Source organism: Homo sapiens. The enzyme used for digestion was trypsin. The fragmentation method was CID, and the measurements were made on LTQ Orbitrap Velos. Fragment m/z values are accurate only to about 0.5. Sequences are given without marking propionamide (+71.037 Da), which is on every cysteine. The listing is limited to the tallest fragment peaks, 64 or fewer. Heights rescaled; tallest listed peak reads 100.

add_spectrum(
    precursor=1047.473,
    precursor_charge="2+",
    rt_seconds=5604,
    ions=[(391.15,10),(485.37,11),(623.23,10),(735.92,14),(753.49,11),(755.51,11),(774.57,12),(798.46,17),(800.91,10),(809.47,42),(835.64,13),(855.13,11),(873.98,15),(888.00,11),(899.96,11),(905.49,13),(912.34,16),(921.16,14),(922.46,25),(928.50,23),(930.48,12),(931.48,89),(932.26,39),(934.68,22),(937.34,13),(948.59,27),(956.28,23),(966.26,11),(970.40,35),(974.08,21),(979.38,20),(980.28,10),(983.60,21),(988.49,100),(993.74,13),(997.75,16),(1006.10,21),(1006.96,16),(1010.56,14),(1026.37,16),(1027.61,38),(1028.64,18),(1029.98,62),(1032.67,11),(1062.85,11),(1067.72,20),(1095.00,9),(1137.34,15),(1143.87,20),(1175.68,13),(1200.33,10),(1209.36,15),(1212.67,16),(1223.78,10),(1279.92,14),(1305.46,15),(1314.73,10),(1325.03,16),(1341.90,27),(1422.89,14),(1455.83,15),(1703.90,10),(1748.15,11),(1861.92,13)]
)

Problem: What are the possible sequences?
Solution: NYIM[Oxidation]DFQVGKEFEEDLT
Probability: 0.99

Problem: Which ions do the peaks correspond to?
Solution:
y6 753.49
b13 2+ 809.47
b14 2+ 873.98
b7 928.50
b15 2+ 931.48
y8 1010.56
b8 1027.61
b8 isotope 1028.64
y9 1067.72
b10 1212.67
y14 1703.90
b15 1861.92

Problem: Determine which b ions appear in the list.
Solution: b7, b8, b10, b13, b14 and b15.

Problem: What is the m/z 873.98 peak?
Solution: The peak at m/z 873.98 is the ion b14 2+, which here means the first 14 residues (NYIMDFQVGKEFEE), charge 2+.

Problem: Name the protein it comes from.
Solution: Retinol-binding protein 1 (RBP1, P09455), residues 60 to 76.

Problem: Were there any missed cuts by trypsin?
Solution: 1 in total, after K10.